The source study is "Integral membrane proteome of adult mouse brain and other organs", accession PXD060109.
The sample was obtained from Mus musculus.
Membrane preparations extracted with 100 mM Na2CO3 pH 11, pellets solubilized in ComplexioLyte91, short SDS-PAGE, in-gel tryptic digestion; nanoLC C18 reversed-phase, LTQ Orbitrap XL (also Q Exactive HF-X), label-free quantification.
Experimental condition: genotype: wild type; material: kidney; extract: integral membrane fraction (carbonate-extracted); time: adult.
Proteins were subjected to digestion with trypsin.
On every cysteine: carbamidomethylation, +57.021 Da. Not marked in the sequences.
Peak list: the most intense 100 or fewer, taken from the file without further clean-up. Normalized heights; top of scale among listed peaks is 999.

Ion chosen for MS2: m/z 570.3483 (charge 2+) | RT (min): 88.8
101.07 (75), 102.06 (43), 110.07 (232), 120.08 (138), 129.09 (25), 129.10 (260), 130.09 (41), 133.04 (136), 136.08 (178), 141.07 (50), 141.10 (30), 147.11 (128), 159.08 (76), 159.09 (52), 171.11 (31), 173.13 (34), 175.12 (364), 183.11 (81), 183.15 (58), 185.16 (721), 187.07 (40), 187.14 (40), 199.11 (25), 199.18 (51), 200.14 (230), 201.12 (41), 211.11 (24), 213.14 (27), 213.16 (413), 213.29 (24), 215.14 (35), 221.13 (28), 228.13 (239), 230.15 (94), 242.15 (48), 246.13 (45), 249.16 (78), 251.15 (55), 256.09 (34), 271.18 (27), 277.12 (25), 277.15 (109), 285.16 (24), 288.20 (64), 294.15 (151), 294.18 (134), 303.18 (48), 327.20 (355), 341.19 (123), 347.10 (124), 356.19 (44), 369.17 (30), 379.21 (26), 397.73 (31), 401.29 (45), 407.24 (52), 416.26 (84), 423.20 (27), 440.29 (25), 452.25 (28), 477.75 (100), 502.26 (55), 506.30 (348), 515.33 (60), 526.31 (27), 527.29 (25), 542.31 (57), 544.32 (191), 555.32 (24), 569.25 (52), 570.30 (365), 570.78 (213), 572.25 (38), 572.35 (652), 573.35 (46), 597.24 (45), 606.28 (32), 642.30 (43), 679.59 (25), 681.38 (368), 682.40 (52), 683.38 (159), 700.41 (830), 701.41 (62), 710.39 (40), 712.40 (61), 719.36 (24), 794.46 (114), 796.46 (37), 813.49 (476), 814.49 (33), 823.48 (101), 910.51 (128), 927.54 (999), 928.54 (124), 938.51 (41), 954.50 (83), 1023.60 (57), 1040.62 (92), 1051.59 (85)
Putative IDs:
- VLNLQGNLIR (99%)
Mods: none; Molecular formula: C50H90N16O14; Neutral mass: 1138.682 Da; Residues whose order the peaks leave open: none
Interpreted peaks:
- imm(Q), 101.07
- y1, 175.12
- a2, 185.16
- LN-CO internal, 200.14
- b2, 213.16
- LN internal, 228.13
- LQ internal, 242.15
- y2-NH3, 271.18
- GNL internal, 285.16
- y2, 288.20
- b3, 327.20
- NLQ internal, 356.19
- y3, 401.29
- b4, 440.29
- y4, 515.33
- y5-NH3, 555.32
- y5, 572.35
- y5 iso1, 573.35
- y6-NH3, 683.38
- y6, 700.41
- y6 iso1, 701.41
- y7-NH3, 796.46
- y7, 813.49
- y8-NH3, 910.51
- y8, 927.54
- y8 iso1, 928.54
- y9-NH3, 1023.60
- y9, 1040.62